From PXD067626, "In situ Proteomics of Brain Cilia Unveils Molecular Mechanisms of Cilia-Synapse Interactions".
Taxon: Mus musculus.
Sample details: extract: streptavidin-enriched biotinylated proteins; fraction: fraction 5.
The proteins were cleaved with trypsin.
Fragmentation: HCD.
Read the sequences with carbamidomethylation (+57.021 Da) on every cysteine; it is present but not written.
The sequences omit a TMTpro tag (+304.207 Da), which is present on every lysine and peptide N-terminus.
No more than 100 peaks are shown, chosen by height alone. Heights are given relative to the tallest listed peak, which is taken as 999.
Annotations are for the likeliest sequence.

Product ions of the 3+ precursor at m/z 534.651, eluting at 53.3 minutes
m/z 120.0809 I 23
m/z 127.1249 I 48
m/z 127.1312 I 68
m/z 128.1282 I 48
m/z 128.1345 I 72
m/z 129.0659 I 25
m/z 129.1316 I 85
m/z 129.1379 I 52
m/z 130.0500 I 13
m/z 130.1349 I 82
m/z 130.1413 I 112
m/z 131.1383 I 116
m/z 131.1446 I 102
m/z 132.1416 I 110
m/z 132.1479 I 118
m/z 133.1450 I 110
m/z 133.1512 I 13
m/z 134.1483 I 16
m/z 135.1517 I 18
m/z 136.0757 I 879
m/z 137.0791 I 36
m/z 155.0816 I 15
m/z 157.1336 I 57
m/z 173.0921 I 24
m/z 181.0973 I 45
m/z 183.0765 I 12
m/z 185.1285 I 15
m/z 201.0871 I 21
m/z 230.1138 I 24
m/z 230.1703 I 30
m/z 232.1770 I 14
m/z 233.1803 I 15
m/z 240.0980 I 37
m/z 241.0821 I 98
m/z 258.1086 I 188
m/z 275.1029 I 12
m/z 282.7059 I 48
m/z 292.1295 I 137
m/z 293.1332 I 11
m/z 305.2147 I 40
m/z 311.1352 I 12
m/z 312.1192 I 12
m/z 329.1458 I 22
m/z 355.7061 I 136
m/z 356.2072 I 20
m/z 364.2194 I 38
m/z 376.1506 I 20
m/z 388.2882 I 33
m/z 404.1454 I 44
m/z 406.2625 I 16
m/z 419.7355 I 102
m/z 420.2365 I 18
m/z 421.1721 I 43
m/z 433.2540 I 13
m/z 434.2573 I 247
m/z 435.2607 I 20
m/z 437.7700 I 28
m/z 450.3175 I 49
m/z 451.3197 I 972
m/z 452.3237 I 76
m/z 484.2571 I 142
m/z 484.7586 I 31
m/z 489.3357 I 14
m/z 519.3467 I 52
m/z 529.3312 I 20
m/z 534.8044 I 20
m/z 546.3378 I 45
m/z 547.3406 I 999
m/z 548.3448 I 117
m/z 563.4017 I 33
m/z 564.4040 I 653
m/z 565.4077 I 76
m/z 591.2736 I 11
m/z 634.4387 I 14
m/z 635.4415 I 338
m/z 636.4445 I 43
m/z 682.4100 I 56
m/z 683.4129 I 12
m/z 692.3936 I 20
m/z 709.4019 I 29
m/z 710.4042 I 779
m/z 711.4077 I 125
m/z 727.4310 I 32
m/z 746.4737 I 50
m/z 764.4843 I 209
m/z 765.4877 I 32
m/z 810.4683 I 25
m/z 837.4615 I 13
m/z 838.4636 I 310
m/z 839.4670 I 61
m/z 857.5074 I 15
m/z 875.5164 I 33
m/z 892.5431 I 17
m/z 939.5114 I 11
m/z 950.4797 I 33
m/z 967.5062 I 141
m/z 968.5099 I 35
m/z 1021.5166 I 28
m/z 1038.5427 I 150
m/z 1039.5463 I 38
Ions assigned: y1 (451.3197); y2 (564.4040); y2++ (282.7059); y3 (635.4415); y4 (764.4843); y5 (892.5431); b1 (434.2573); b2 (547.3406); b3 (710.4042); b4 (838.4636); b5 (967.5062); b6 (1038.5427); y4-H2O (746.4737); y5-NH3 (875.5164); y5-H2O++ (437.7700); b2-H2O (529.3312); b3-H2O (692.3936); b5-NH3 (950.4797); b6-NH3 (1021.5166); a1 (406.2625); a2 (519.3467); a3 (682.4100); a4 (810.4683); a5 (939.5114); AL-CO internal (157.1336); EA-CO internal (173.0921); EA-H2O internal (183.0765); AL internal (185.1285); EA internal (201.0871); QE-CO internal (230.1138); QE-H2O internal (240.0980); QE internal (258.1086); YQ internal (292.1295); QEA-H2O internal (311.1352); QEA internal (329.1458); YQE internal (421.1721); Imm-Y (136.0757); cleaved tag (305.2147); tag reporter (127.1249); tag reporter (127.1312); tag reporter (128.1282); tag reporter (128.1345); tag reporter (129.1316); tag reporter (129.1379); tag reporter (130.1349); tag reporter (130.1413); tag reporter (131.1383); tag reporter (131.1446); tag reporter (132.1416); tag reporter (132.1479); tag reporter (133.1450); tag reporter (133.1512); tag reporter (134.1483); tag reporter (135.1517); Imm-Y 13C (137.0791); YQ internal 13C (293.1332); b1 13C (435.2607); y1 13C (452.3237); b2 13C (548.3448); y2 13C (565.4077); y3 13C (636.4445); a3 13C (683.4129); b3 13C (711.4077); y4 13C (765.4877); b4 13C (839.4670); b5 13C (968.5099); b6 13C (1039.5463)
Proposed sequence: EIYQEALK
Confidence in the match: firm, 99%
Monoisotopic mass: 1600.9322 Da
Share of listed intensity explained: 88%
Backbone bonds with an ion: 7 of 7
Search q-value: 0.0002
Species: Mus musculus
Precursor neutral mass: 1600.931 Da
Residues the ladder does not order: none